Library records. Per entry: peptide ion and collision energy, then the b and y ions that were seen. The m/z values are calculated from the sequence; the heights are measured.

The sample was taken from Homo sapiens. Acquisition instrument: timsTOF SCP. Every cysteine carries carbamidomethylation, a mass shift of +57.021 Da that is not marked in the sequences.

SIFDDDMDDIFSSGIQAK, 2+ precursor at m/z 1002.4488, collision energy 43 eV
- 837.446 | 100 y8,
- 463.219 | 90 b4,
- 690.378 | 84 y7,
- 693.273 | 70 b6,
- 603.346 | 69 y6

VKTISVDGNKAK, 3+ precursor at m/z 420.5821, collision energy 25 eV
- 516.788 | 100 y10++,
- 466.264 | 47 y9++,
- 517.309 | 32 y5,
- 557.317 | 17 b11++,
- 521.798 | 17 b10++,
- 914.494 | 16 b9,
- 457.751 | 14 b9++,
- 409.722 | 13 y8++,
- 228.171 | 12 b2,
- 818.437 | 9 y8,
- 931.521 | 1 y9

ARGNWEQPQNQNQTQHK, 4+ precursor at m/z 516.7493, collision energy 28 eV
- 611.800 | 100 y10++,
- 714.332 | 68 b6,
- 284.172 | 65 y2,
- 399.210 | 60 b4,
- 499.244 | 58 y8++,
- 412.230 | 56 y3,
- 755.379 | 52 y6,
- 712.327 | 39 b12++,
- 641.337 | 38 y5,
- 883.438 | 28 y7,
- 1125.540 | 26 y9,
- 357.670 | 21 b6++,
- 842.390 | 20 b7,
- 585.289 | 17 b5,
- 997.481 | 10 y8

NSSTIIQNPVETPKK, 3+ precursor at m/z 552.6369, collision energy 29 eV
- 399.740 | 100 y7++,
- 577.332 | 90 y10++,
- 520.790 | 74 y9++,
- 798.472 | 64 y7,
- 503.246 | 56 b5,
- 701.419 | 51 y6,
- 372.261 | 43 y3,
- 602.351 | 43 y5,
- 912.515 | 41 y8,
- 744.389 | 35 b7,
- 616.330 | 34 b6,
- 1153.658 | 27 y10,
- 473.308 | 17 y4

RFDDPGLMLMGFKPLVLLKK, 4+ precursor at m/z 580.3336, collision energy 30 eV
- 534.231 | 100 b4,
- 688.305 | 78 b6,
- 401.198 | 44 b7++,
- 571.887 | 44 y10++,
- 637.407 | 41 y11++,
- 759.469 | 40 y13++,
- 816.011 | 38 y14++,
- 469.842 | 35 y8++,
- 466.718 | 34 b8++,
- 501.376 | 32 y4,
- 693.949 | 30 y12++,
- 810.581 | 29 y7,
- 388.292 | 23 y3,
- 844.522 | 22 y15++,
- 801.389 | 19 b7,
- 600.444 | 15 y5,
- 932.429 | 13 b8,
- 803.399 | 3 b14++

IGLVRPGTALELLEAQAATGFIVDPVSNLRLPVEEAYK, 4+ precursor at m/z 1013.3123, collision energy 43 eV
- 731.935 | 100 b14++,
- 667.414 | 99 b13++,
- 767.454 | 87 b15++,
- 831.483 | 84 b16++,
- 865.460 | 81 y15++,
- 610.872 | 81 b12++,
- 902.520 | 80 b18++,
- 539.366 | 69 b5,
- 971.536 | 68 y17++,
- 1159.623 | 65 y21++,
- 914.994 | 64 y16++,
- 284.197 | 64 b3,
- 636.419 | 62 b6,
- 693.441 | 62 b7,
- 433.266 | 60 b9++,
- 835.420 | 58 y7,
- 953.044 | 58 b19++,
- 1045.070 | 58 y18++,
- 1107.652 | 56 b11,
- 981.555 | 52 b20++,
- 1073.581 | 51 y19++,
- 1259.171 | 51 y23++,
- 1359.211 | 50 y25++,
- 738.367 | 48 y6,
- 1220.736 | 44 b12,
- 867.001 | 43 b17++,
- 1161.165 | 42 b23++,
- 1195.142 | 42 y22++,
- 1124.105 | 42 y20++,
- 807.946 | 41 y14++,
- 1415.753 | 40 y26++,
- 865.525 | 30 b9,
- 554.330 | 29 b11++,
- 978.609 | 26 b10,
- 310.176 | 15 y2

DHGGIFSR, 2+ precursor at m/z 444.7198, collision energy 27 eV
- 253.093 | 100 b2,
- 636.346 | 99 y6,
- 714.321 | 76 b7,
- 409.219 | 58 y3,
- 310.115 | 51 b3,
- 522.303 | 49 y4,
- 579.325 | 48 y5,
- 262.151 | 40 y2,
- 367.136 | 26 b4

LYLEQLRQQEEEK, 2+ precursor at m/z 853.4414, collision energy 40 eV
- 276.155 | 100 y2,
- 277.155 | 74 b2,
- 534.241 | 68 y4,
- 1059.543 | 68 y8,
- 946.459 | 59 y7,
- 405.198 | 54 y3,
- 519.281 | 52 b4,
- 390.239 | 52 b3,
- 647.340 | 47 b5,
- 760.424 | 47 b6,
- 1187.601 | 39 y9,
- 916.525 | 36 b7,
- 1301.685 | 28 b10

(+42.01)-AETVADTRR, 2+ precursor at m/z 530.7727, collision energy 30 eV
- 243.098 | 100 b2,
- 547.295 | 68 y4,
- 443.214 | 63 b4,
- 432.268 | 56 y3,
- 344.145 | 49 b3,
- 331.220 | 47 y2,
- 618.332 | 41 y5,
- 818.448 | 38 y7,
- 886.427 | 34 b8,
- 717.400 | 31 y6,
- 947.490 | 19 y8

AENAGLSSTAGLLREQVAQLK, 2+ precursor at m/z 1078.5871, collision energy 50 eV
- 643.305 | 100 b7,
- 386.167 | 75 b4,
- 459.293 | 63 y4,
- 558.361 | 56 y5,
- 686.420 | 56 y6,
- 388.255 | 11 y3